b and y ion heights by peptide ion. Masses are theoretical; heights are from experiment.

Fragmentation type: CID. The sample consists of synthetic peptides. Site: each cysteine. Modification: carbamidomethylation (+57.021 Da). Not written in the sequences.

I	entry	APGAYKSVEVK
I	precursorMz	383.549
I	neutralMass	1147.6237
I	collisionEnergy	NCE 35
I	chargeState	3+
No.	ProductMz	INTENSITY	ion
1	169.097	0.07	b2
2	246.181	0.17	y2
3	281.166	0.04	y5^2
4	375.224	0.04	y3
5	426.745	0.04	y7^2
6	452.232	0.07	b9^2
7	460.219	0.04	b5
8	462.263	0.02	y8^2
9	490.774	1.00	y9^2
10	501.766	0.04	b10^2
11	539.301	0.41	y10^2
12	561.324	0.06	y5
13	588.314	0.04	b6
$$$$

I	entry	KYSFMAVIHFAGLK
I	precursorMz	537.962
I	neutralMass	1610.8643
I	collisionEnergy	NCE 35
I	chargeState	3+
No.	ProductMz	INTENSITY	ion
1	260.197	0.05	y2
2	292.166	0.02	b2
3	317.218	0.03	y3
4	336.695	0.13	y6^2
5	364.675	0.02	b6^2
6	379.198	0.02	b3
7	388.255	0.04	y4
8	393.237	0.09	y7^2
9	414.210	0.02	b7^2
10	442.771	0.05	y8^2
11	470.752	0.12	b8^2
12	478.290	0.04	y9^2
13	526.266	0.28	b4
14	543.810	0.03	y10^2
15	612.815	0.02	b10^2
16	617.344	0.08	y11^2
17	648.334	0.03	b11^2
18	657.307	0.02	b5
19	660.860	0.42	y12^2
20	672.383	0.24	y6
21	676.845	0.14	b12^2
22	728.344	0.08	b6
23	733.387	0.27	b13^2
24	742.392	1.00	y13^2
25	785.467	0.15	y7
26	827.412	0.11	b7
27	884.535	0.04	y8
28	940.496	0.08	b8
29	955.572	0.04	y9
30	1086.613	0.02	y10
$$$$

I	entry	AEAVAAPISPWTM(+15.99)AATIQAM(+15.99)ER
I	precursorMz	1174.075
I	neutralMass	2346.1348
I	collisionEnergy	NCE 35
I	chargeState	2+
No.	ProductMz	INTENSITY	ion
1	371.193	0.01	b4
2	442.230	0.05	b5
3	451.197	0.04	y3
4	513.267	0.17	b6
5	522.234	0.07	y4
6	610.320	0.02	b7
7	650.293	0.30	y5
8	720.834	0.02	y12^2
9	723.404	0.11	b8
10	763.377	0.11	y6
11	769.361	0.12	y13^2
12	810.436	0.11	b9
13	812.877	0.06	y14^2
14	864.424	0.27	y7
15	869.419	0.02	y15^2
16	907.488	0.02	b10
17	917.945	1.00	y16^2
18	935.461	0.11	y8
19	953.464	0.47	y17^2
20	988.982	0.08	y18^2
21	1006.499	0.14	y9
22	1038.516	0.06	y19^2
23	1074.035	0.06	y20^2
24	1093.568	0.04	b11
25	1138.556	0.04	y21^2
26	1153.534	0.09	y10
27	1194.615	0.02	b12
28	1254.582	0.12	y11
29	1341.651	0.06	b13
30	1412.688	0.06	b14
31	1440.661	0.03	y12
32	1483.725	0.10	b15
33	1537.714	0.68	y13
34	1584.773	0.06	b16
35	1624.746	0.57	y14
36	1697.857	0.14	b17
37	1737.830	0.02	y15
38	1825.915	0.05	b18
39	1834.883	0.75	y16
40	1896.952	0.03	b19
41	1905.920	0.08	y17
42	1976.957	0.04	y18
$$$$

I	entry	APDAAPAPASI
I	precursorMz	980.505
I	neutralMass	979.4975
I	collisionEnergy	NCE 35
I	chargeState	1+
No.	ProductMz	INTENSITY	ion
1	284.124	0.02	b3
2	355.161	0.05	b4
3	387.224	0.38	y4
4	426.198	0.08	b5
5	458.261	0.02	y5
6	523.251	0.07	b6
7	555.314	1.00	y6
8	594.288	0.49	b7
9	626.351	0.15	y7
10	691.341	0.02	b8
11	697.388	0.04	y8
12	762.378	0.20	b9
13	849.410	0.18	b10
14	909.468	0.03	y10
$$$$

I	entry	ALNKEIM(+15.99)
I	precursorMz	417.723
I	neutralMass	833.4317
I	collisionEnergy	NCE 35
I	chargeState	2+
No.	ProductMz	INTENSITY	ion
1	166.053	0.12	y1
2	185.128	0.27	b2
3	279.137	0.05	y2
4	299.171	0.03	b3
5	325.663	0.03	y5^2
6	382.205	0.09	y6^2
7	408.180	0.09	y3
8	427.266	0.02	b4
9	536.275	0.09	y4
10	556.309	0.04	b5
11	650.318	1.00	y5
12	669.393	0.26	b6
$$$$

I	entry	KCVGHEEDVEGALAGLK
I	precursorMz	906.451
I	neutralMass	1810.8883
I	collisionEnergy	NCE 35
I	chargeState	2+
No.	ProductMz	INTENSITY	ion
1	289.133	0.02	b2
2	317.218	0.08	y3
3	388.255	0.13	y4
4	445.223	0.03	b4
5	501.340	0.08	y5
6	572.377	0.03	y6
7	582.282	0.10	b5
8	592.256	0.02	b10^2
9	620.767	0.04	b11^2
10	629.398	0.24	y7
11	656.285	0.14	b12^2
12	684.344	0.10	y13^2
13	711.324	0.14	b6
14	712.827	0.19	b13^2
15	748.346	0.11	b14^2
16	758.441	0.14	y8
17	762.389	0.14	y15^2
18	776.857	0.27	b15^2
19	833.399	0.51	b16^2
20	840.367	0.10	b7
21	842.404	1.00	y16^2
22	857.509	0.38	y9
23	955.394	0.27	b8
24	972.536	0.18	y10
25	1054.462	0.10	b9
26	1101.579	0.27	y11
27	1183.505	0.22	b10
28	1230.621	0.30	y12
29	1240.526	0.04	b11
30	1311.563	0.10	b12
31	1367.680	0.16	y13
32	1424.702	0.35	y14
33	1495.685	0.15	b14
34	1523.770	0.15	y15
35	1552.706	0.04	b15
36	1665.790	0.04	b16
37	1683.801	0.03	y16
$$$$

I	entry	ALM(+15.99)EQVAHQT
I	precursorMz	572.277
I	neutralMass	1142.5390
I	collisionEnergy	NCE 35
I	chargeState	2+
No.	ProductMz	INTENSITY	ion
1	185.128	0.05	b2
2	248.124	0.09	y2
3	332.164	0.16	b3
4	385.183	0.84	y3
5	406.698	0.02	y7^2
6	448.718	0.04	b8^2
7	456.220	0.65	y4
8	461.206	0.12	b4
9	480.216	1.00	y8^2
10	512.748	0.47	b9^2
11	536.758	0.12	y9^2
12	555.289	0.61	y5
13	589.265	0.21	b5
14	683.347	0.16	y6
15	688.333	0.51	b6
16	759.371	0.75	b7
17	812.390	0.37	y7
18	896.429	0.14	b8
19	959.425	0.18	y8
$$$$

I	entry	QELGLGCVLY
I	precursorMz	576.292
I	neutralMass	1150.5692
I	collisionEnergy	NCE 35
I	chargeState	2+
No.	ProductMz	INTENSITY	ion
1	182.081	0.27	y1
2	258.108	0.02	b2
3	295.165	0.36	y2
4	371.193	0.08	b3
5	394.234	0.10	y3
6	428.214	0.05	b4
7	541.298	0.37	b5
8	554.264	0.37	y4
9	598.320	0.07	b6
10	611.286	0.31	y5
11	724.370	0.04	y6
12	758.350	0.17	b7
13	781.391	0.12	y7
14	857.419	0.79	b8
15	970.503	1.00	b9
$$$$

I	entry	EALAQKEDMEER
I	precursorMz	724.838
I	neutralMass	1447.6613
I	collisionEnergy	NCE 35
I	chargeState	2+
No.	ProductMz	INTENSITY	ion
1	304.162	0.19	y2
2	314.171	0.08	b3
3	385.208	0.04	b4
4	433.204	0.10	y3
5	468.708	0.10	y7^2
6	508.740	0.42	b9^2
7	513.267	0.06	b5
8	532.737	0.08	y8^2
9	564.245	0.56	y4
10	568.256	0.46	y9^2
11	624.798	0.42	y10^2
12	641.362	0.04	b6
13	660.317	1.00	y11^2
14	679.272	0.44	y5
15	770.404	0.04	b7
16	808.314	0.77	y6
17	885.431	0.29	b8
18	936.409	0.83	y7
19	1016.472	0.04	b9
20	1064.468	0.38	y8
21	1135.505	0.33	y9
22	1145.514	0.12	b10
23	1248.589	0.04	y10
24	1274.557	0.15	b11
$$$$

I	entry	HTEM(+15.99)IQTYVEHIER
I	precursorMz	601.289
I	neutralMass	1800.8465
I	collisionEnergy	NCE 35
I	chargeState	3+
No.	ProductMz	INTENSITY	ion
1	175.119	0.05	y1
2	239.114	0.10	b2
3	258.100	0.03	b4^2
4	277.656	0.15	y4^2
5	304.162	0.13	y2
6	314.642	0.05	b5^2
7	342.177	0.10	y5^2
8	368.156	0.02	b3
9	378.671	0.03	b6^2
10	391.711	0.18	y6^2
11	417.246	0.27	y3
12	429.195	0.17	b7^2
13	473.243	0.23	y7^2
14	510.726	0.03	b8^2
15	515.192	0.17	b4
16	523.767	0.28	y8^2
17	554.305	0.52	y4
18	560.261	0.12	b9^2
19	587.796	0.12	y9^2
20	628.276	0.17	b5
21	644.338	0.07	y10^2
22	683.347	0.78	y5
23	693.311	0.17	b11^2
24	717.856	0.15	y11^2
25	749.853	0.18	b12^2
26	756.334	0.20	b6
27	782.416	1.00	y6
28	814.375	0.23	b13^2
29	832.901	0.52	y13^2
30	857.382	0.20	b7
31	945.479	0.23	y7
32	1020.445	0.13	b8
33	1046.526	0.27	y8
34	1119.514	0.05	b9
35	1174.585	0.03	y9
36	1248.557	0.05	b10
$$$$

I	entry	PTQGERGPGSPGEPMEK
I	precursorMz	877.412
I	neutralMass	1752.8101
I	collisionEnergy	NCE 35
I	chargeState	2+
No.	ProductMz	INTENSITY	ion
1	276.155	0.03	y2
2	327.166	0.01	b3
3	384.188	0.01	b4
4	407.196	0.03	y3
5	484.233	0.01	b10^2
6	504.249	0.55	y4
7	513.230	0.03	b5
8	621.301	0.03	y12^2
9	625.792	0.02	b13^2
10	633.291	0.02	y5
11	669.331	0.11	b6
12	674.318	0.03	b14^2
13	690.313	0.04	y6
14	714.333	0.01	y14^2
15	726.353	0.06	b7
16	739.838	0.05	b15^2
17	778.362	0.02	y15^2
18	787.365	0.49	y7
19	804.360	0.18	b16^2
20	823.406	0.03	b8
21	828.886	0.07	y16^2
22	931.419	0.02	y9
23	967.459	0.38	b10
24	1028.472	0.06	y10
25	1064.512	0.01	b11
26	1085.493	0.08	y11
27	1121.533	0.07	b12
28	1241.594	0.08	y12
29	1250.576	1.00	b13
30	1427.658	0.04	y14
31	1478.669	0.06	b15
32	1555.717	0.01	y15
33	1607.712	0.04	b16
$$$$

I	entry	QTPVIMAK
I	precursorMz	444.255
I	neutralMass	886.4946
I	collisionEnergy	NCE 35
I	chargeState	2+
No.	ProductMz	INTENSITY	ion
1	147.113	0.02	y1
2	218.150	0.13	y2
3	230.114	0.16	b2
4	329.701	0.77	y6^2
5	349.190	1.00	y3
6	426.235	0.64	b4
7	462.274	0.26	y4
8	561.343	0.03	y5
9	658.396	0.60	y6
10	759.443	0.02	y7
$$$$

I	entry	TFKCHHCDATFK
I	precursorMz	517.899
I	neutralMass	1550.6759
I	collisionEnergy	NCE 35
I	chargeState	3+
No.	ProductMz	INTENSITY	ion
1	249.123	0.05	b2
2	294.181	0.03	y2
3	395.229	0.01	y3
4	406.187	0.05	b6^2
5	439.695	0.39	y7^2
6	466.266	0.10	y4
7	486.202	0.04	b7^2
8	508.224	0.11	y8^2
9	537.249	0.02	b4
10	543.716	0.12	b8^2
11	579.234	0.13	b9^2
12	581.293	0.04	y5
13	588.240	0.28	y9^2
14	629.758	0.12	b10^2
15	652.287	1.00	y10^2
16	674.308	0.14	b5
17	703.292	0.25	b11^2
18	725.821	0.09	y11^2
19	741.324	0.15	y6
20	878.383	0.04	y7
21	1015.441	0.02	y8
$$$$